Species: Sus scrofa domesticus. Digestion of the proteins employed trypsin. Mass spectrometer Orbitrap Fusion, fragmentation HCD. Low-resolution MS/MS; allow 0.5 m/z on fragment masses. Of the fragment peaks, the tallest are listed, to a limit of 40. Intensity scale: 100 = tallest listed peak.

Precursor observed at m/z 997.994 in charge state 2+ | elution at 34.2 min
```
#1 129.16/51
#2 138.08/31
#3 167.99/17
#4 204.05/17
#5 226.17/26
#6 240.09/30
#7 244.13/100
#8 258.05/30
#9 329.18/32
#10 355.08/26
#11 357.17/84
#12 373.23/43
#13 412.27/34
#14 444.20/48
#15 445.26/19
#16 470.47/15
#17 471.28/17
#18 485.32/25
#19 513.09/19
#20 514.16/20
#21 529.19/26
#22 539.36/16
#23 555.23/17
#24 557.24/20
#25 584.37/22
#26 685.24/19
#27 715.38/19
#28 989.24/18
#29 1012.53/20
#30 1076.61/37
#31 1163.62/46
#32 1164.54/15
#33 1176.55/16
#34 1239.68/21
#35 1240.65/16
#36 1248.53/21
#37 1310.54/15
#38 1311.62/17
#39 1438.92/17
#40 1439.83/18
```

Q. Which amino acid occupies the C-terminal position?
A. K = lysine.

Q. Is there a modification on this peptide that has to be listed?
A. Yes. Present: oxidation on M13.

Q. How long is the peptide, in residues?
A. 18 amino acid residues.

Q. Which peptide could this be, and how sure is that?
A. DKEAIQAYSESLM[+15.9949]TPAPK - very strong, 99%

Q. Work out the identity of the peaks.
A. 244.13 (y2 or b2), 129.16 (y1-18), 444.20 (b4), 373.23 (b3), 1076.61 (y10), 412.27 (y4), 226.17 (b2-18 or y2-18), 355.08 (b3-18), 529.19 (a5), 1239.68 (y11), 557.24 (b5), 513.09 (y5), 685.24 (b6), 445.26 (b4 M+1), 1439.83 (y13 M+1), 989.24 (prec-18^2+), 1438.92 (y13), 1240.65 (y11 M+1), 539.36 (b5-18), 1310.54 (y12)

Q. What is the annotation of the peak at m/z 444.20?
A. Peak m/z 444.20 -> b4: the first 4 residues (DKEA), charge 1+.

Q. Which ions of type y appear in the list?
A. y4, y5, y10, y11, y12 and y13.

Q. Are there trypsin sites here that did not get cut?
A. 1 missed: after K2.